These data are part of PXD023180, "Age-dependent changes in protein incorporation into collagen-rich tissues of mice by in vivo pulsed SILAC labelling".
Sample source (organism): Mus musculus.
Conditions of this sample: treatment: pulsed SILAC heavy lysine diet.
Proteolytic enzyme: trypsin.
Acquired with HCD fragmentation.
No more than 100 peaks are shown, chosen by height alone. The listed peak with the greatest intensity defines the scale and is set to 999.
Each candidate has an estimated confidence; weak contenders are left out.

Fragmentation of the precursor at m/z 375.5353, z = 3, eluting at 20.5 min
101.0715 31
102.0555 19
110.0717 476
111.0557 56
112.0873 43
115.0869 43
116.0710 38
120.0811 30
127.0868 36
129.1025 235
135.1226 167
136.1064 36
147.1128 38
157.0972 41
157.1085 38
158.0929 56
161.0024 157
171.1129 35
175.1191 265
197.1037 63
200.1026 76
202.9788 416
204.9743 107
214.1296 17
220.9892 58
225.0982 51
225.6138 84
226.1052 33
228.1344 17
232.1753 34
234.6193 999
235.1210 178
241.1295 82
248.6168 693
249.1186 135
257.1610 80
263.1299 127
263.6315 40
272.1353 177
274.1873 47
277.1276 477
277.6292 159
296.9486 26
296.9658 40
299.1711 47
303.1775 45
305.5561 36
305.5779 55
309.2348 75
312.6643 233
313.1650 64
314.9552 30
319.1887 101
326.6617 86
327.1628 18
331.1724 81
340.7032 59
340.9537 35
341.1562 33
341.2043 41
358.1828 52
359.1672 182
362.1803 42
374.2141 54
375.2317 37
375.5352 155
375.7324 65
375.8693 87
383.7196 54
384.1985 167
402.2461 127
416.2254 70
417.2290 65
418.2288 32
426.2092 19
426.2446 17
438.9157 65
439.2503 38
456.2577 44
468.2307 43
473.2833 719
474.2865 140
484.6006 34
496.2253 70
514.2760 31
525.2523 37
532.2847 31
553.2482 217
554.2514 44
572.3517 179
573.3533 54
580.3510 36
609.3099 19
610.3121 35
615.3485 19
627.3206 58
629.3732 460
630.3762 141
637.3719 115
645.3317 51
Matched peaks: 473.2833 y4; 248.6168 b4++; 277.1276 b5++; 110.0717 Imm-H; 629.3732 y6; 175.1191 y1; 129.1025 int(GV-CO); 553.2482 b5; 359.1672 b3; 572.3517 y5; 272.1353 b2; 277.6292 b5++ 13C; 375.5352 precursor+++; 630.3762 y6 13C; 474.2865 y4 13C; 249.1186 b4++ 13C; 402.2461 y3; 375.8693 precursor+++ 13C; 326.6617 b6++; 331.1724 a3; 257.1610 y2-NH3; 200.1026 int(AQ); 496.2253 b4; 197.1037 int(SH-CO); 158.0929 y1-NH3; 573.3533 y5 13C; 383.7196 y7++; 225.0982 int(SH); 274.1873 y2; 299.1711 int(VAQ); 554.2514 b5 13C; 456.2577 y4-NH3; 112.0873 Imm-R-NH3; 468.2307 a4; 362.1803 b7++; 157.0972 int(GV); 157.1085 y1-H2O; 525.2523 a5; 171.1129 int(VA); 341.1562 b3-H2O; 101.0715 Imm-Q; 426.2092 b8++; 327.1628 b6++ 13C; 228.1344 int(QV)
Leading candidate: RDSHGVAQVR
Assignment confidence: 99%
Modified residues: none
Molecular formula: C45H77N19O15
Mass error: -0.5 ppm
Explained intensity: 57%
Bond coverage: 8 of 9
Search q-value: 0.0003
From protein: Small ribosomal subunit protein uS15 (Rps13, P62301)
Protein positions: 55-64
Residues whose order the peaks leave open: R1-D2